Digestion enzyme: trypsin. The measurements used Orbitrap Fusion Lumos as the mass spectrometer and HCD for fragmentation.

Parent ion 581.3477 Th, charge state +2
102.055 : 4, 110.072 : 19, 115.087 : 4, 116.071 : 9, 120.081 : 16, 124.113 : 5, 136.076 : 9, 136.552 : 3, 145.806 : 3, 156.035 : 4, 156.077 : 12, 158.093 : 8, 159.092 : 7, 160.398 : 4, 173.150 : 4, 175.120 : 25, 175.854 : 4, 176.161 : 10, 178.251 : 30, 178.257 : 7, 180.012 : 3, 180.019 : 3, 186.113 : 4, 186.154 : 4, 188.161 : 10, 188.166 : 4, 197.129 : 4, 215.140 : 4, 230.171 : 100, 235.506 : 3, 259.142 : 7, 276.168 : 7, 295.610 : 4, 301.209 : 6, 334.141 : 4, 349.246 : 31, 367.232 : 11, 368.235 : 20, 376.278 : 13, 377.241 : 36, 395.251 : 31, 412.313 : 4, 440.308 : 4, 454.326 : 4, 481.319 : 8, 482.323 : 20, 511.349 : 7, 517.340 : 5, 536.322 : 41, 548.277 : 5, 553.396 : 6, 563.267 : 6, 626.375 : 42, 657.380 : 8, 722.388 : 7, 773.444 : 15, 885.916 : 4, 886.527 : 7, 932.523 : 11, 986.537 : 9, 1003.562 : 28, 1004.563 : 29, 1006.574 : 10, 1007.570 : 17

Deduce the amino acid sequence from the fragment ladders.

For the precursor at m/z 581.3477 in charge state 2+, the neutral mass is 1160.681 Da.

Take water plus a proton (19.018) as the start and read the y series from the C-terminus:
y1 175.120: +156.102 = R
y2 276.168: +101.048 = T
y4 536.322: +260.154 = maybe F + L/I; order not shown
y ion 722.388: +186.066 = maybe W, or A + D, or E + G; order not shown
Spacing between the final y ion and MH+: 439.30 = maybe L/I + P, after taking off the terminal +229.16; order not shown

b series, read from the N-terminus, beginning at a proton (1.007):
b2 440.308: +439.301 = maybe L/I + P, after taking off the terminal +229.16; order not shown
b3 511.349: +71.041 = A
b4 626.375: +115.026 = D
b5 773.444: +147.069 = F
b6 886.527: +113.083 = L/I
Remaining mass between the last b ion and MH+ - H2O: 257.15 = maybe R + T; order not shown

Combined: [439.301]ADFLTR. These steps give only the mass of each gap. L stands for leucine or isoleucine, which have the same mass.

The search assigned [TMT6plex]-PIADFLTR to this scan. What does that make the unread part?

The gap of 439.301 is [TMT6plex]-PI, calculated 439.300.
Total: 1160.676 Da calculated, 1160.681 Da from the precursor.

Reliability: 0.99
Assignments:
120.08 → imm. F
158.09 → y1-NH3
175.12 → y1
230.17 → tag ion
259.14 → y2-NH3
276.17 → y2
334.14 → internal ADF
412.31 → a2
440.31 → b2
511.35 → b3
536.32 → y4
626.38 → b4
722.39 → y6
773.44 → b5
886.53 → b6